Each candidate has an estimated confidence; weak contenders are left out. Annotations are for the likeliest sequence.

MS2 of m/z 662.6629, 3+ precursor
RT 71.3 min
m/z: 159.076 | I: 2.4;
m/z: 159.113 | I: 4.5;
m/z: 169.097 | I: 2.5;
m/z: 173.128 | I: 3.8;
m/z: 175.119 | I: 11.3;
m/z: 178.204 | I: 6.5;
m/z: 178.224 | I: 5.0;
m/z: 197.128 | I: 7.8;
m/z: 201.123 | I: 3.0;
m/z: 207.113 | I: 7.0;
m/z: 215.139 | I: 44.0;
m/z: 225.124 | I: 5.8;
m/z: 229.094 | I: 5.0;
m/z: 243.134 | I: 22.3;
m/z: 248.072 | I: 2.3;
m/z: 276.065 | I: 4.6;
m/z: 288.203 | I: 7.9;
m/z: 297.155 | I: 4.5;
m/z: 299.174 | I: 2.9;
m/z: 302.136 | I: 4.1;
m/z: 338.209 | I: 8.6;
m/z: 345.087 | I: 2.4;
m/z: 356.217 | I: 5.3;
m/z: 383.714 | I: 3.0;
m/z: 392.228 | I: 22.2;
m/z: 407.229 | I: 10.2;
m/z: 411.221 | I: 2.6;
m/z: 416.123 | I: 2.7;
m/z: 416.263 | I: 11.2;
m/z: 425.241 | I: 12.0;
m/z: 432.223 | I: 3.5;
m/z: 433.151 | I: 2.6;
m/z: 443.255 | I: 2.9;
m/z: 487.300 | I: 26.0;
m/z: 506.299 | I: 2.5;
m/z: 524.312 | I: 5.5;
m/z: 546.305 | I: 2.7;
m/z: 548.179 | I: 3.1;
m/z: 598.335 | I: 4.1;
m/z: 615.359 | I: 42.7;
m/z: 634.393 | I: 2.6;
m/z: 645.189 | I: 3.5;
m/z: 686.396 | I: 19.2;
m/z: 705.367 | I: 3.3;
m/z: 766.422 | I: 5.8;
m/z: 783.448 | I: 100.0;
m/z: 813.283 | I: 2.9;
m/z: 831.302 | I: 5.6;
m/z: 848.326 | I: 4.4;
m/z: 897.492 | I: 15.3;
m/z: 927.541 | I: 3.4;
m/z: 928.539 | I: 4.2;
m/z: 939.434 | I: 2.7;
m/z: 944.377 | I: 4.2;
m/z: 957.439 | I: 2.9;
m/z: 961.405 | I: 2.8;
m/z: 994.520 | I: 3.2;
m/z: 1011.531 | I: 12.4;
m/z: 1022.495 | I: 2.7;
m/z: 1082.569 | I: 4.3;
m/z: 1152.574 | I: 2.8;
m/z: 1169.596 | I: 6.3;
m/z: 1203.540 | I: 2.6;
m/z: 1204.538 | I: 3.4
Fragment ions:
y1 +R	175.12
y2 +L	288.20
y3 +Q	416.26
y4 +A	487.30
y5 +Q	615.36
y6 +A	686.40
y7 +P	783.45
y7^2	392.23
y8 +N	897.49
y9 +N	1011.53
y10 +A	1082.57
y11 +S	1169.60
b2 +EI	243.13
b3 +L	356.22
b4 +S	443.26
b11	1203.54
y5-17	598.34
y7-17	766.42
y7-17^2	383.71
y11-17	1152.57
b2-18	225.12
b3-18	338.21
b4-18	425.24
b5-18	524.31
b9-18	957.44
a2	215.14
int. SA	159.08
int. PA	169.10
int. LS-28	173.13
int. LS	201.12
int. NN	229.09
int. C[Carbamidomethyl]S	248.07
int. DC[Carbamidomethyl]	276.07
int. PAQ	297.16
int. SVD	302.14
int. C[Carbamidomethyl]SAN	433.15
b11 13C	1204.54
Candidate peptides:
#1 EILSVDC[Carbamidomethyl]SANNPAQAQLR, confident, 99%
Elemental formula: C81H136N26O30S; Calculated monoisotopic mass: 1984.9636 Da; Mass error: +1.6 ppm; Share of listed intensity explained: 80%; Neutral mass: 1984.967 Da

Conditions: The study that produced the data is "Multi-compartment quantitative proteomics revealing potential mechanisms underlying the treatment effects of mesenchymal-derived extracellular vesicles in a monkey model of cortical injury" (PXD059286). Sample origin: Macaca mulatta. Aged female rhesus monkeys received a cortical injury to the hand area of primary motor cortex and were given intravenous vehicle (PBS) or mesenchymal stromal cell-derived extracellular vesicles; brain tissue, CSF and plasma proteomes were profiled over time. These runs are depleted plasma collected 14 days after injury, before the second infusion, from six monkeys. Sample conditions: material: depleted plasma; health: cortical injury of primary motor cortex; time: 14 days after injury (before second infusion). The proteins underwent trypsin digestion. Fragmentation: HCD; instrument: Orbitrap Fusion Lumos.